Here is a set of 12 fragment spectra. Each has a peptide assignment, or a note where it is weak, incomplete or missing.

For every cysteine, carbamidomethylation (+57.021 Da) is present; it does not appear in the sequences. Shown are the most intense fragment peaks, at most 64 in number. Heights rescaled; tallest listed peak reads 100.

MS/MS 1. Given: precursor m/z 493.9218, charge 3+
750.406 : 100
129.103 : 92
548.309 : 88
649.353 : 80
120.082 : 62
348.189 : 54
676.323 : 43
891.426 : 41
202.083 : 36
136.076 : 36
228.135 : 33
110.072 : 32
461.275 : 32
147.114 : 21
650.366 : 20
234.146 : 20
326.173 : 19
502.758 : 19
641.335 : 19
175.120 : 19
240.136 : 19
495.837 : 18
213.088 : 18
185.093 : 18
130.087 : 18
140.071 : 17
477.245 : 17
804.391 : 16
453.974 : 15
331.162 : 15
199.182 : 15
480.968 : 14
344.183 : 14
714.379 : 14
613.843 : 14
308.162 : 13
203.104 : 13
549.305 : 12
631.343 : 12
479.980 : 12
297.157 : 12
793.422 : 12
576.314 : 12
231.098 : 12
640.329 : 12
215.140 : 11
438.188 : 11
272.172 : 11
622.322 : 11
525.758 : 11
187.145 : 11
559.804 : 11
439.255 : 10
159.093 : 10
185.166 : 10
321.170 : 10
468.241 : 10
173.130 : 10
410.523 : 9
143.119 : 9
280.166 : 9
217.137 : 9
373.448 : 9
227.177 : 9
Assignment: ETLLN[Deamidated]SATTSLNSK
P(correct): 65%
Other possibilities: ETLLNSATTSLNSK selected as M+1, 25%
Either deamidation, or the instrument picked a heavier isotope.
Peaks accounted for (best match):
* 750.406 = y7
* 129.103 = y1-H2O
* 548.309 = y5
* 649.353 = y6
* 348.189 = y3
* 461.275 = y4
* 147.114 = y1
* 234.146 = y2
* 326.173 = b3-H2O
* 213.088 = b2-H2O
* 130.087 = y1-NH3
* 331.162 = y3-NH3
* 344.183 = b3
* 203.104 = a2
* 631.343 = y6-H2O
* 231.098 = b2
* 439.255 = b4-H2O

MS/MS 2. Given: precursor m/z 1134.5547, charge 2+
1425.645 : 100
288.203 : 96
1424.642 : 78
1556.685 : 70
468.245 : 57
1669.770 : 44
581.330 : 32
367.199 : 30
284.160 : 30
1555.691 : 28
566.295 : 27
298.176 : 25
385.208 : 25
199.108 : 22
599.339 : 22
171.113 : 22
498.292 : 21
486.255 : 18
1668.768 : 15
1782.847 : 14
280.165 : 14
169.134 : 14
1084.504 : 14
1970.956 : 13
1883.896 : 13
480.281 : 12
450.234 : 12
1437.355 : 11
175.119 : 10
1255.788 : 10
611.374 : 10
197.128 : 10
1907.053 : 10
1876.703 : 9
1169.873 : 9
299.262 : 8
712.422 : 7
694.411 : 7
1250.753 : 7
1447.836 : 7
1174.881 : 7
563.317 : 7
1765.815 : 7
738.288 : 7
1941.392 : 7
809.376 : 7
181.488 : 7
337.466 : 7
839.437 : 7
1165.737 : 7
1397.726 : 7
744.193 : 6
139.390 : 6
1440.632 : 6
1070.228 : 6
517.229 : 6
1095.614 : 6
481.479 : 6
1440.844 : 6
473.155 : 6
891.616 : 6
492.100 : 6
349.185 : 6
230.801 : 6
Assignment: TPVSTIIMPNEFQQDYDIR selected as M+1
P(correct): 85%
Other possibilities: TPVSTIIMPN[Deamidated]EFQQDYDIR, 5%
Either deamidation, or the instrument picked a heavier isotope.
Modifications: none; Chemical formula: C100H155N25O33S; Theoretical neutral mass: 2266.0940 Da; Explained intensity: 75%
Peaks accounted for (best match):
* 1425.645 = y11 13C
* 288.203 = y2
* 1424.642 = y11
* 1556.685 = y12 13C
* 468.245 = b5-H2O
* 1669.770 = y13 13C
* 581.330 = b6-H2O
* 367.199 = b4-H2O
* 284.160 = int(PVS)
* 1555.691 = y12
* 566.295 = y4
* 298.176 = b3
* 385.208 = b4
* 199.108 = b2
* 599.339 = b6
* 171.113 = a2
* 498.292 = int(PVSTI)
* 486.255 = b5
* 1668.768 = y13
* 280.165 = b3-H2O
* 169.134 = int(PV-CO)
* 1084.504 = y8
* 175.119 = y1
* 611.374 = int(PVSTII)
* 197.128 = int(PV)
* 712.422 = b7
* 694.411 = b7-H2O
* 809.376 = y6

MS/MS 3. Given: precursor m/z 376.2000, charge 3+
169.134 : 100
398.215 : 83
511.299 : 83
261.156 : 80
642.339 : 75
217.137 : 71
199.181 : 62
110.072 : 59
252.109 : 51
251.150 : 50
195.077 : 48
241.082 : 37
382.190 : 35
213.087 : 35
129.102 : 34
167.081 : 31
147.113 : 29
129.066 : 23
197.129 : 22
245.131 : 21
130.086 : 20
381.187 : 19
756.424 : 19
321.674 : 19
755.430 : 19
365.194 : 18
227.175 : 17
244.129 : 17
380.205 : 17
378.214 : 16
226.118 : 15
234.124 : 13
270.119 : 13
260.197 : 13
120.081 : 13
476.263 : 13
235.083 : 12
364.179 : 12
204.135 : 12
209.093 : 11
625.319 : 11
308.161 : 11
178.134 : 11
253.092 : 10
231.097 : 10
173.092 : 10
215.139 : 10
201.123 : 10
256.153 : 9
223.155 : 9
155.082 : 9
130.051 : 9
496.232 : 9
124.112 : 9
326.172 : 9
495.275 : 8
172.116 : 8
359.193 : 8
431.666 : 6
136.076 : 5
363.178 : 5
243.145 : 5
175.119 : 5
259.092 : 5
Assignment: EEILMLHNK
P(correct): 90%
Modifications: none; Chemical formula: C49H83N13O15S; Theoretical neutral mass: 1125.5852 Da; Explained intensity: 47%
Peaks accounted for:
* 398.215 = y3
* 511.299 = y4
* 261.156 = y2
* 642.339 = y5
* 110.072 = imm. H
* 241.082 = b2-H2O
* 382.190 = int(MLH)
* 129.102 = y1-H2O
* 147.113 = y1
* 130.086 = y1-NH3
* 381.187 = y3-NH3
* 321.674 = y5^2
* 755.430 = y6
* 365.194 = int(LHN)
* 244.129 = y2-NH3
* 380.205 = y3-H2O
* 378.214 = y6^2
* 625.319 = y5-NH3
* 231.097 = a2
* 256.153 = y4^2
* 496.232 = int(MLHN)
* 495.275 = int(LMLH)
* 243.145 = y2-H2O
* 259.092 = b2

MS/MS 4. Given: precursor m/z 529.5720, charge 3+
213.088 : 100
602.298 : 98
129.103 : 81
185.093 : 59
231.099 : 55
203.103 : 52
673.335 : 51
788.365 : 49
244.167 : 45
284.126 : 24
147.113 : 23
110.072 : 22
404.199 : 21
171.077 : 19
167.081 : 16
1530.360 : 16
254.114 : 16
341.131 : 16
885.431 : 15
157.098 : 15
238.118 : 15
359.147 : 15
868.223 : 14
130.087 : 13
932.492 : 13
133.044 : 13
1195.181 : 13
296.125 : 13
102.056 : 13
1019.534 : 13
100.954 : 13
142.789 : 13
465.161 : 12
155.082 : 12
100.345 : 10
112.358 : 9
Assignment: TEESPSAPDAPTCPK
P(correct): 99%
Modifications: only the fixed ones; Chemical formula: C65H103N17O27S; Theoretical neutral mass: 1585.6930 Da; Explained intensity: 73%
Peaks accounted for:
* 213.088 = b2-H2O
* 602.298 = y5
* 129.103 = y1-H2O
* 185.093 = int(SP)
* 231.099 = b2
* 203.103 = a2
* 673.335 = y6
* 788.365 = y7
* 244.167 = y2
* 284.126 = int(APD)
* 147.113 = y1
* 404.199 = y3
* 167.081 = int(SP-H2O)
* 157.098 = int(SP-CO)
* 130.087 = y1-NH3
* 133.044 = imm. C(cam)
* 102.056 = imm. E

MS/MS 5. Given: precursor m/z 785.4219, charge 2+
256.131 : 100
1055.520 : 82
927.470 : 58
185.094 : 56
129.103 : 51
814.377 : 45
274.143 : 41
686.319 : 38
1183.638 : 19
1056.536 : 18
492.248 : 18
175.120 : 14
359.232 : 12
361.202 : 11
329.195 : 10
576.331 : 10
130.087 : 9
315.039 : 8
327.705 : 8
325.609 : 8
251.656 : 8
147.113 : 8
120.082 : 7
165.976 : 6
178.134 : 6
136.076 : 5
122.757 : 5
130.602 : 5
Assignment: TTALKQLQGHMWR
P(correct): 99%
Modifications: none; Chemical formula: C69H112N22O18S; Theoretical neutral mass: 1568.8246 Da; Explained intensity: 72%
Peaks accounted for:
* 256.131 = b3-H2O
* 1055.520 = y8
* 927.470 = y7
* 185.094 = b2-H2O
* 814.377 = y6
* 274.143 = b3
* 686.319 = y5
* 1183.638 = y9
* 492.248 = y3
* 175.120 = y1
* 361.202 = y2

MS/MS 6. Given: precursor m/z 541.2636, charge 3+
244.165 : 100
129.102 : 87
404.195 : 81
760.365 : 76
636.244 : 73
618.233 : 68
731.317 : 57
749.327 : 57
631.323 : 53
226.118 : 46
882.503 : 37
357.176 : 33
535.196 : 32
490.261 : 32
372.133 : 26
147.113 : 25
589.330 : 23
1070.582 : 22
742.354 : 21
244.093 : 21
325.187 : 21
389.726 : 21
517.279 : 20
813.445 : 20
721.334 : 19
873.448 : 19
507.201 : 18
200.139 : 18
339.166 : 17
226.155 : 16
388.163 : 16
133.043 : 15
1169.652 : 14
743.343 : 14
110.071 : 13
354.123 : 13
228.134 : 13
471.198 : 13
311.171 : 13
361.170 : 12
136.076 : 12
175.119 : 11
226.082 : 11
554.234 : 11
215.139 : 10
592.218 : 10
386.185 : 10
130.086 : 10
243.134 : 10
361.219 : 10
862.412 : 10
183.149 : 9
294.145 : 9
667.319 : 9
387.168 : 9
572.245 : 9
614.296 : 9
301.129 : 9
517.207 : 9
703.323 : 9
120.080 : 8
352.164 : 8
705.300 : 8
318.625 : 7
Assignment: M[Oxidation]SHYTIIENICPK
P(correct): 99%
Modifications: oxidation on M1; Chemical formula: C70H112N18O22S2; Theoretical neutral mass: 1620.7640 Da; Explained intensity: 76%
Peaks accounted for:
* 244.165 = y2
* 129.102 = y1-H2O
* 404.195 = y3
* 760.365 = y6
* 636.244 = b5
* 618.233 = b5-H2O
* 731.317 = b6-H2O
* 749.327 = b6
* 631.323 = y5
* 357.176 = int(IEN)
* 535.196 = b4
* 372.133 = b3
* 147.113 = y1
* 742.354 = y6-H2O
* 244.093 = int(EN)
* 517.279 = y4
* 721.334 = a6
* 873.448 = y7
* 507.201 = a4
* 200.139 = int(NI-CO)
* 339.166 = int(IEN-H2O)
* 226.155 = y2-H2O
* 388.163 = int(SHY)
* 133.043 = imm. C(cam)
* 743.343 = y6-NH3
* 110.071 = imm. H
* 354.123 = b3-H2O
* 228.134 = int(NI)
* 471.198 = b4-CH4SO
* 136.076 = imm. Y
* 226.082 = int(EN-H2O)
* 215.139 = int(TI)
* 386.185 = y3-H2O
* 130.086 = y1-NH3
* 243.134 = int(IE)
* 862.412 = b7
* 387.168 = y3-NH3
* 572.245 = b5-CH4SO
* 614.296 = y5-NH3
* 301.129 = int(HY)
* 517.207 = int(ENIC)
* 318.625 = b5^2

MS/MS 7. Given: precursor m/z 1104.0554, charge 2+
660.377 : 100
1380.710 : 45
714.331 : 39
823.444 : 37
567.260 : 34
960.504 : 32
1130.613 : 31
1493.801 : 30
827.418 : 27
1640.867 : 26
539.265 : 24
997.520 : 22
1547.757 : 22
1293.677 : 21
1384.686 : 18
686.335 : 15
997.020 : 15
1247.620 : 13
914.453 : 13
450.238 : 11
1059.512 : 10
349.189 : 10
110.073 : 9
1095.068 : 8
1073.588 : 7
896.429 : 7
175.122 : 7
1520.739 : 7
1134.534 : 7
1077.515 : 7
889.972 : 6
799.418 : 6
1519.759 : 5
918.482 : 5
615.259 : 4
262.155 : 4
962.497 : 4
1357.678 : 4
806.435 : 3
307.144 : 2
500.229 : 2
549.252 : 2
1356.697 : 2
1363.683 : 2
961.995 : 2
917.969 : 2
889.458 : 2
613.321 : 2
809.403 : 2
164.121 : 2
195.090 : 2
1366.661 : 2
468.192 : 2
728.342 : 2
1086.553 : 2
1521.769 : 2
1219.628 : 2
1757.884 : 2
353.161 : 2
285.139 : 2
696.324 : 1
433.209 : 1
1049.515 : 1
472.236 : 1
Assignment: VDASGHFLSYGLHYPITSSR
P(correct): 99%
Modifications: none; Chemical formula: C100H147N27O30; Theoretical neutral mass: 2206.0807 Da; Explained intensity: 92%
Peaks accounted for:
* 660.377 = y6
* 1380.710 = y12
* 714.331 = b7
* 823.444 = y7
* 567.260 = b6
* 960.504 = y8
* 1130.613 = y10
* 1493.801 = y13
* 827.418 = b8
* 1640.867 = y14
* 539.265 = b10^2
* 997.520 = y18^2 13C
* 1547.757 = b14
* 1293.677 = y11
* 1384.686 = b13
* 686.335 = a7
* 997.020 = y18^2
* 1247.620 = b12
* 914.453 = b9
* 450.238 = y4
* 1059.512 = b10-H2O
* 349.189 = y3
* 110.073 = imm. H
* 1095.068 = precursor-H2O^2
* 1073.588 = y9
* 175.122 = y1
* 1134.534 = b11
* 1077.515 = b10
* 799.418 = a8
* 1519.759 = a14
* 262.155 = y2
* 549.252 = b6-H2O
* 1356.697 = a13
* 1363.683 = y12-NH3
* 917.969 = y16^2
* 809.403 = b8-H2O
* 195.090 = int(GH)
* 1366.661 = b13-H2O
* 1219.628 = a12
* 1757.884 = b16
* 353.161 = int(ASGH)
* 285.139 = int(HF)
* 696.324 = b7-H2O
* 433.209 = y4-NH3
* 1049.515 = a10

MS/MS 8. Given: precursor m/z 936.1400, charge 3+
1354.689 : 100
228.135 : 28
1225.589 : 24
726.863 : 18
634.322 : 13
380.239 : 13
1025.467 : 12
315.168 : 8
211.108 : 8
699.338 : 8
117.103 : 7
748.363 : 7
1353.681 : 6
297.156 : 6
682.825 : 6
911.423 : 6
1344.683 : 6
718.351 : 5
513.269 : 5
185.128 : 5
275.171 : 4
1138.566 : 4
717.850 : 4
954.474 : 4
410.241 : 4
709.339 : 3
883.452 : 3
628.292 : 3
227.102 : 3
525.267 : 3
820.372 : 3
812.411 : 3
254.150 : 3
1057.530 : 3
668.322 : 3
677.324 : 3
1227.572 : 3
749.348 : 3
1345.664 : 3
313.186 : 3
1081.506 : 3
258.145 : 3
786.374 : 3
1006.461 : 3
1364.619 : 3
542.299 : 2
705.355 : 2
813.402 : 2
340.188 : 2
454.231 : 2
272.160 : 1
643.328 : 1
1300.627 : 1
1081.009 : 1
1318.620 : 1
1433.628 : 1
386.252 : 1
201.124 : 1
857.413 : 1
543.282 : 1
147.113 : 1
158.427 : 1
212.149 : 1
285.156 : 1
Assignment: LDIVMHKMQ[Deamidated]EKVQSINYNPFDQK
P(correct): 35%
Other possibilities: LDIVMHKMQEKVQ[Deamidated]SINYNPFDQK, 30%; LDIVMHKMQEKVQSINYNPFDQK selected as M+1, 25%
Peaks accounted for (best match):
* 1354.689 = b11
* 228.135 = int(VQ)
* 1225.589 = y10
* 726.863 = y12^2
* 634.322 = y5
* 1025.467 = y8
* 315.168 = int(VQS)
* 211.108 = b2-H2O
* 748.363 = y6
* 297.156 = int(VQS-H2O)
* 911.423 = y7
* 718.351 = y12-NH3^2
* 275.171 = y2
* 1138.566 = y9
* 717.850 = y12-H2O^2
* 668.322 = y11-H2O^2
* 677.324 = y11^2
* 258.145 = y2-NH3
* 201.124 = a2
* 147.113 = y1

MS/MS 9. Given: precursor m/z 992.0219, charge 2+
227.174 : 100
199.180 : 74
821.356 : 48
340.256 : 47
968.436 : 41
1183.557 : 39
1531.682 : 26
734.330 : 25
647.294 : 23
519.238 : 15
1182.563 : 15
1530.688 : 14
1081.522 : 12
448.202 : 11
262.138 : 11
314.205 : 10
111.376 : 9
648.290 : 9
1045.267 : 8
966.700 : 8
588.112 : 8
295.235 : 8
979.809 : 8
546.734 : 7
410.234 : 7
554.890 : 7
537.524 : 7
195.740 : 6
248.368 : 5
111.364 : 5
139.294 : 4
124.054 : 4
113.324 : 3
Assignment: LLLISNFTLFSSGAAGEDK
P(correct): 99%
Modifications: none; Chemical formula: C90H143N21O29; Theoretical neutral mass: 1982.0361 Da; Explained intensity: 76%
Peaks accounted for:
* 227.174 = b2
* 199.180 = a2
* 821.356 = y9
* 340.256 = b3
* 968.436 = y10
* 1531.682 = y15 13C
* 734.330 = y8
* 647.294 = y7
* 519.238 = y5
* 1182.563 = y12
* 1530.688 = y15
* 1081.522 = y11
* 448.202 = y4
* 262.138 = y2
* 314.205 = int(LIS)

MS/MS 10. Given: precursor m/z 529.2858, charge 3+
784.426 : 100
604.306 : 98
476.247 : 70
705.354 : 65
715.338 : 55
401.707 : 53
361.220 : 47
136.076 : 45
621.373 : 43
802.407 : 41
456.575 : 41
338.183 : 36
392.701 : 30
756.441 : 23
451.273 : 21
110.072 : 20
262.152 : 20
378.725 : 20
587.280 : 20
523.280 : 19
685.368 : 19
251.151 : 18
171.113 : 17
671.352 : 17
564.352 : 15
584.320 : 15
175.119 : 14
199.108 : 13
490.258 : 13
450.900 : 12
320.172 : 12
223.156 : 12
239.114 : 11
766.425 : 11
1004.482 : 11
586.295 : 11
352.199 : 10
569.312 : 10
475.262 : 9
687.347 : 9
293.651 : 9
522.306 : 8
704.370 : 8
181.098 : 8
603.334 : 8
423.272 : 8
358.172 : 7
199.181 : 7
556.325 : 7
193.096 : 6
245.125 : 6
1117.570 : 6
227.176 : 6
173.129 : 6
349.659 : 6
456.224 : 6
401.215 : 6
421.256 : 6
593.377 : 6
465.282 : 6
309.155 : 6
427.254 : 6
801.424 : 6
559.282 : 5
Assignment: VTHLLGYPTQN[Deamidated]VSR
P(correct): 95%
Modifications: deamidation on N11; Chemical formula: C70H112N20O22; Theoretical neutral mass: 1584.8260 Da; Explained intensity: 66%
Peaks accounted for:
* 604.306 = y5
* 476.247 = y4
* 705.354 = y6
* 401.707 = y7^2
* 361.220 = y3
* 136.076 = imm. Y
* 621.373 = b6
* 802.407 = y7
* 338.183 = b3
* 392.701 = y7-H2O^2
* 110.072 = imm. H
* 262.152 = y2
* 587.280 = y5-NH3
* 523.280 = precursor-H2O^3
* 251.151 = int(HL)
* 171.113 = int(LG)
* 564.352 = b5
* 175.119 = y1
* 199.108 = int(PT)
* 320.172 = b3-H2O
* 223.156 = int(HL-CO)
* 239.114 = int(TH)
* 766.425 = b7-H2O
* 1004.482 = y9-H2O
* 586.295 = y5-H2O
* 352.199 = int(THL)
* 687.347 = y6-H2O
* 293.651 = y5-H2O^2
* 181.098 = int(PT-H2O)
* 199.181 = int(LL-CO)
* 245.125 = y2-NH3
* 1117.570 = y10-H2O
* 227.176 = int(LL)
* 173.129 = a2
* 421.256 = int(HLLG)
* 593.377 = a6
* 465.282 = int(THLL)
* 559.282 = y10-H2O^2

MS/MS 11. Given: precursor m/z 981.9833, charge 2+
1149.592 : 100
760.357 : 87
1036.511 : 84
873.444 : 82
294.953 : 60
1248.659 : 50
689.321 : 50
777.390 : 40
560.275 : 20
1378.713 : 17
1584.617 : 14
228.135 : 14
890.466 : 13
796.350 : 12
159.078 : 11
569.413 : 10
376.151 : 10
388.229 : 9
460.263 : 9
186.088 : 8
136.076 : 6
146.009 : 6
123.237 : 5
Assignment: INGDGQEVLYLAEGDNVR selected as M+1
P(correct): 80%
Other possibilities: INGDGQ[Deamidated]EVLYLAEGDNVR, 5%
Either deamidation, or the instrument picked a heavier isotope.
Peaks accounted for (best match):
* 1149.592 = y10
* 760.357 = y7
* 1036.511 = y9
* 873.444 = y8
* 1248.659 = y11
* 689.321 = y6
* 560.275 = y5
* 228.135 = b2
* 796.350 = b8-NH3
* 388.229 = y3
* 186.088 = int(GQ)
* 136.076 = imm. Y

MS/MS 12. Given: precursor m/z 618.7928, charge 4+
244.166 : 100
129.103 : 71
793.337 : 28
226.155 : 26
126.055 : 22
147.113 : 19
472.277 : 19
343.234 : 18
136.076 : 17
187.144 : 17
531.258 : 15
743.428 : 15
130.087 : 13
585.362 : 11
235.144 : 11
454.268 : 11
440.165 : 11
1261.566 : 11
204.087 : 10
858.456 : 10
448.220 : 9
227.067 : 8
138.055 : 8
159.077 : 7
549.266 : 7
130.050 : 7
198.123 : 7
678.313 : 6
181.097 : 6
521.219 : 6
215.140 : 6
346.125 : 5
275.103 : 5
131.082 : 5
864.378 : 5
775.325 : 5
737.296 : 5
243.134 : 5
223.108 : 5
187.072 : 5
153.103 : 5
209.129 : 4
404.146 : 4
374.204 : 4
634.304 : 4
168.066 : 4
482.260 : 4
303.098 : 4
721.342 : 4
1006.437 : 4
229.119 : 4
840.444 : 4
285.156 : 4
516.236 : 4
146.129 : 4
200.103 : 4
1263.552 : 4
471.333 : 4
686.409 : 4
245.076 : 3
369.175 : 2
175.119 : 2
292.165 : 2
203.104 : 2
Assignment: EKKCSYTEDAQCIDGTIEVPK selected as M+1
P(correct): 90%
Modifications: only the fixed ones; Chemical formula: C103H167N27O39S2; Theoretical neutral mass: 2470.1356 Da; Explained intensity: 52%
Peaks accounted for:
* 244.166 = y2
* 129.103 = y1-H2O
* 226.155 = y2-H2O
* 147.113 = y1
* 472.277 = y4
* 343.234 = y3
* 136.076 = imm. Y
* 743.428 = y7
* 130.087 = y1-NH3
* 585.362 = y5
* 454.268 = y4-H2O
* 858.456 = y8
* 346.125 = int(TED)
* 840.444 = y8-H2O
* 686.409 = y6

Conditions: Sample species: Homo sapiens. The sample was digested using trypsin. The method of fragmentation was HCD.